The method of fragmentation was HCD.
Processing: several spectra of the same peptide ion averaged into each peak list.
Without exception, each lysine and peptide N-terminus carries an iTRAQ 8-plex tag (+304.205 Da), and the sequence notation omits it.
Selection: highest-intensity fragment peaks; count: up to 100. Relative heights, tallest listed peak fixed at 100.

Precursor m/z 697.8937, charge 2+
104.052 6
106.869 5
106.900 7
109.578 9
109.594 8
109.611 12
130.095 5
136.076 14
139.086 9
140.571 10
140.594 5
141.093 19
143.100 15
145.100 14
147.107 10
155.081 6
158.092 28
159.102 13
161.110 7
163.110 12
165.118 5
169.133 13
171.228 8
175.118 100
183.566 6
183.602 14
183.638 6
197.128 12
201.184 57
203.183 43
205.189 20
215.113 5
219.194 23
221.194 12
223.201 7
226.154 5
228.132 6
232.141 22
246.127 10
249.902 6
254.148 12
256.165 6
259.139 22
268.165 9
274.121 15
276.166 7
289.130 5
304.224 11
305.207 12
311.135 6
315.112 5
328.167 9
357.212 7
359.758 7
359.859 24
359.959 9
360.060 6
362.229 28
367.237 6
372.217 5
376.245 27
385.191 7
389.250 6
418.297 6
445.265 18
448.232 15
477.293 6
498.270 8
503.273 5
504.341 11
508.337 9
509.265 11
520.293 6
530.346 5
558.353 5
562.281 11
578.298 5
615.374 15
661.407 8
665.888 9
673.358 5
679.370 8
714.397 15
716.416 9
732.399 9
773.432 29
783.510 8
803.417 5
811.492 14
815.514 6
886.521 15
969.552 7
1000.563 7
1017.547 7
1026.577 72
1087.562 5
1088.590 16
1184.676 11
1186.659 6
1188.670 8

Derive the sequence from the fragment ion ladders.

The precursor is at m/z 697.8937, its charge is 2+, and its neutral mass is 1393.773 Da.

The y ladder begins at 19.018 (water plus a proton) and is read from the C-terminus:
y1 175.118: +156.100 = R
y2 276.166: +101.048 = T
y3 389.250: +113.084 = L/I
y4 520.293: +131.043 = M
y6 716.416: +196.123 = a gap that fits P + V (order open)
y7 773.432: +57.016 = G
y8 886.521: +113.089 = L/I
Remainder from the last y ion to MH+: 508.26 = a gap that fits C + T, or G + M(+15.99), after taking off the terminal +304.21 (order open)

b ions: N-terminus first, starting mass one proton (1.007):
b1 362.229: +361.222 = G with the terminal +304.21
b2 509.265: +147.036 = M(+15.99)
b4 679.370: +170.105 = a gap that fits A + V, or G + L/I (order open)

From these steps alone: GM[Oxidation]LG<196.123>MLTR. L = Leu or Ile.

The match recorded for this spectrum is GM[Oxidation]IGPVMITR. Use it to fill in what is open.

196.123: PV, 196.121 by calculation
Its calculated mass is 1393.773 Da, and the precursor gives 1393.773.

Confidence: 0.99
Annotated peaks: 175.118 = y1, 276.166 = y2, 389.250 = y3, 520.293 = y4, 716.416 = y6, 773.432 = y7, 886.521 = y8, 362.229 = b1, 509.265 = b2, 679.370 = b4, 158.092 = y1-NH3, 259.139 = y2-NH3, 372.217 = y3-NH3, 503.273 = y4-NH3, 969.552 = y9-CH4SO, 445.265 = b2-CH4SO, 558.353 = b3-CH4SO, 615.374 = b4-CH4SO, 811.492 = b6-CH4SO, 665.888 = prec-CH4SO²⁺, 254.148 = int(GPV), 268.165 = int(IGP), 328.167 = int(PVM), 367.237 = int(IGPV), 385.191 = int(GPVM), 104.052 = imm(M), 305.207 = intact tag